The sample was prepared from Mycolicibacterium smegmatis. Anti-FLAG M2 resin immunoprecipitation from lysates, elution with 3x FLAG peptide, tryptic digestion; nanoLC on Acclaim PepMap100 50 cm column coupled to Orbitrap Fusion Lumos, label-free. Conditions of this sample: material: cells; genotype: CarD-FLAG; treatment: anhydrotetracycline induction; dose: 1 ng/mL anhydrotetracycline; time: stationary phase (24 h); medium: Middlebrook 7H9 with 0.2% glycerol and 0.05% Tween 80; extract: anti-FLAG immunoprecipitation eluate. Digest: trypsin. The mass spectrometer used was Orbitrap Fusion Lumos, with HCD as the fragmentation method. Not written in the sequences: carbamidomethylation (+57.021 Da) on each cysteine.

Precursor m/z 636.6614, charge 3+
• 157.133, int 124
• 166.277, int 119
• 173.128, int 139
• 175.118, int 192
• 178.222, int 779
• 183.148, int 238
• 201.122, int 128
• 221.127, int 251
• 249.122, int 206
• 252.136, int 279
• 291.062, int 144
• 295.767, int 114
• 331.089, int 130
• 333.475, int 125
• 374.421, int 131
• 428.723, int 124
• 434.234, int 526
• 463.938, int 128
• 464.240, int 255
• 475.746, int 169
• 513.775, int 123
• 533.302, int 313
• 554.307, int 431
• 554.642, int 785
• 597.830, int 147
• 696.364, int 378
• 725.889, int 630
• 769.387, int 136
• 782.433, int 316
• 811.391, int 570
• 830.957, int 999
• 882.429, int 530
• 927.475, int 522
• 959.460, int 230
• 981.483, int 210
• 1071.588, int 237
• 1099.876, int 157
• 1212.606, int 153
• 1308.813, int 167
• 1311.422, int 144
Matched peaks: 175.12 = y1 +R, 434.23 = y4 +TSA, 533.30 = y5 +V, 696.36 = y6 +Y, 811.39 = y7 +D, 882.43 = y8 +A, 428.72 = b8^2, 927.48 = b9 +A, 464.24 = b9^2, 513.78 = b10^2 +V, 1212.61 = b12 +AD
Proposed sequence: TKVTPAEEAVADYVTSAR (0.90)
Monoisotopic mass: 1906.9636 Da; Precursor error: -0.7 ppm; Bond coverage: 8 of 17; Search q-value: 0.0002; Measured neutral mass: 1906.962 Da; Order not shown by the fragments: T1-E8, T15-A17